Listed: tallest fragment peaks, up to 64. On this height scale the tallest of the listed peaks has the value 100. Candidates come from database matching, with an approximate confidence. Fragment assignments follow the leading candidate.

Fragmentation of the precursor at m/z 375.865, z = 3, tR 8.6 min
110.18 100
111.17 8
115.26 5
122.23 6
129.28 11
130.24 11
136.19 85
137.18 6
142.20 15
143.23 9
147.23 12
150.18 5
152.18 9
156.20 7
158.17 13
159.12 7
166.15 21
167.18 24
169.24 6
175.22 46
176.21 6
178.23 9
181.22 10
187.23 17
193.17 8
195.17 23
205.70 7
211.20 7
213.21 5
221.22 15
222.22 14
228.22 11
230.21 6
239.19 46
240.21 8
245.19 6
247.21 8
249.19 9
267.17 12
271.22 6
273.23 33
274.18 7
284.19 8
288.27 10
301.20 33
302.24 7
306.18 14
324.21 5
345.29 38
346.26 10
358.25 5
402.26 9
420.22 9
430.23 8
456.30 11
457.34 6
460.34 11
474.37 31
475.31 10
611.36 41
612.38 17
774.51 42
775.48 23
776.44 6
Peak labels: imm H = 110.18; imm Y = 136.19; y1-NH3 = 158.17; y1 = 175.22; a2 = 187.23; b4-H2O++ = 249.19; y2-NH3 = 271.22; y2 = 288.27; y5++ = 306.18; a3 = 324.21; y3 = 345.29; y7++ or y4-H2O = 456.30; y4 = 474.37; y4 13C = 475.31; y5 = 611.36; y5 13C = 612.38; y6 = 774.51; y6 13C = 775.48
Ranking:
1) LTHYHEGLR | 99%
Modified residues: none; Calculated mass: 1124.5727 Da; Intensity explained: 50%; Backbone bonds with an ion: 6 of 8; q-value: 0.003; From protein: Procollagen-lysine,2-oxoglutarate 5-dioxygenase 3 isoform X3 (LOC100578909, A0A7M7IH56); Measured neutral mass: 1124.573 Da

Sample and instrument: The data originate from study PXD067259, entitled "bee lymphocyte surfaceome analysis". organism=Apis mellifera. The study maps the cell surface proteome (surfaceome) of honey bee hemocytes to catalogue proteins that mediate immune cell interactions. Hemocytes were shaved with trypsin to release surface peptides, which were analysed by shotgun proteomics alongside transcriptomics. Experimental condition: material: hemocytes; extract: cell-surface tryptic shaving peptides. The digestion used trypsin. Measured on Orbitrap Exploris 240 (HCD). Expect fragment mass errors of up to 0.5 m/z.